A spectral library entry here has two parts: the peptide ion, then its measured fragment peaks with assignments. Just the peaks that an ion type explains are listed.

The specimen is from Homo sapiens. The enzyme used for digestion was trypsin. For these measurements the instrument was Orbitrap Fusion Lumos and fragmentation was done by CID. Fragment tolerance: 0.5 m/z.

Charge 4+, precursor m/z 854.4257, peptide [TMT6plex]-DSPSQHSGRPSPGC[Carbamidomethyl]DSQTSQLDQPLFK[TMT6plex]
367.42	6	y4 2+
376.35	8	y1
523.37	13	y2
524.36	2	y2 13C
591.49	4	b9 2+
636.43	5	y3
637.46	2	y3 13C
683.63	2	b11 2+
733.54	42	y4
734.48	14	y4 13C
770.33	12	b20-H2O 3+
776.25	22	b20 3+
813.99	35	b21 3+
840.48	3	b14 2+
844.54	5	y5-NH3
889.00	10	b15-H2O 2+ or b23-H2O 3+
895.06	100	b23 3+
959.60	2	y6-NH3
965.10	22	b25 3+
976.67	10	y6
977.67	6	y6 13C
1005.72	5	b17 2+
1014.20	15	b26 3+
1056.14	2	b18 2+
1089.79	2	y7
1099.66	2	b19 2+
1277.92	13	b22 2+
1342.03	21	b23 2+
Conf.: 99%

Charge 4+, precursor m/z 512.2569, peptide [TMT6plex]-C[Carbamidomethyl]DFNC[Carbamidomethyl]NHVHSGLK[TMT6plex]
376.35	31	y1
377.35	8	y1 13C
472.24	15	b9 3+
489.48	13	y2
490.39	5	y2 13C
501.20	13	b10 3+
503.89	100	y7 2+
505.24	26	b2
506.33	7	b2 13C
546.44	13	y3
547.41	4	y3 13C
561.11	11	y8 2+
589.43	9	b7 2+
633.50	7	y4
634.46	3	y4 13C
652.33	6	b3
766.38	5	b4
767.39	3	b4 13C
Conf.: 99%